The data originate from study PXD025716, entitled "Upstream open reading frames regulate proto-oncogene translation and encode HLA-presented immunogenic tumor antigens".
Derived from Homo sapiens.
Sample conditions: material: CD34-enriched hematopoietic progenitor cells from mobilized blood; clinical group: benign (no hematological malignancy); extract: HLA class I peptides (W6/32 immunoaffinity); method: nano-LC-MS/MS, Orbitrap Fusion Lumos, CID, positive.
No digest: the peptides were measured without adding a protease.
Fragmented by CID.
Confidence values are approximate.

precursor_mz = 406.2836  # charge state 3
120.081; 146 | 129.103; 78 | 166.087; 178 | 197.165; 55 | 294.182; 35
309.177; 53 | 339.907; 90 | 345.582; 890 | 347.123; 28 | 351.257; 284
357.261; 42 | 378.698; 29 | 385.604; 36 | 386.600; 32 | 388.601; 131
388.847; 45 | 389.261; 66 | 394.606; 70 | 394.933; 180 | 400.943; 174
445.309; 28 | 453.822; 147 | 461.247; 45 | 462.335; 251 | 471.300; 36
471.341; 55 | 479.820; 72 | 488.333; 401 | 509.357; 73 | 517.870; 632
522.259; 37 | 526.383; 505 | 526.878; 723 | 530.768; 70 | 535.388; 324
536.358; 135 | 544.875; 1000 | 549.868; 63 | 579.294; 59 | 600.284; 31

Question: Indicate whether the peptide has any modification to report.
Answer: None to report.

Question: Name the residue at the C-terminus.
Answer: Phenylalanine (F).

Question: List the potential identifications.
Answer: KIKRLRKKF 99%

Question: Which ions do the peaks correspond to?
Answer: y1 166.087; y2 294.182; y7++ 488.333; y8++ 544.875; b4 526.383; b7++ 462.335; y7-NH3++ 479.820; y8-NH3++ 536.358; b4-NH3 509.357; b7-NH3++ 453.822; b8-NH3++ 517.870; imm(F) 120.081

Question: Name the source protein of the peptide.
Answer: Large ribosomal subunit protein uL30 (RPL7, P18124), residues 29 to 37.

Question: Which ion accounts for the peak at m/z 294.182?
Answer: m/z 294.182: y2, the last 2 residues (KF), charge 1+.

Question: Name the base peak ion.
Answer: The peak at m/z 544.875 is assigned to y8++, which represents the last 8 residues (IKRLRKKF), charge 2+.

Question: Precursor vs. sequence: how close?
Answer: theoretical_mz=406.2837; error=-0.2 ppm.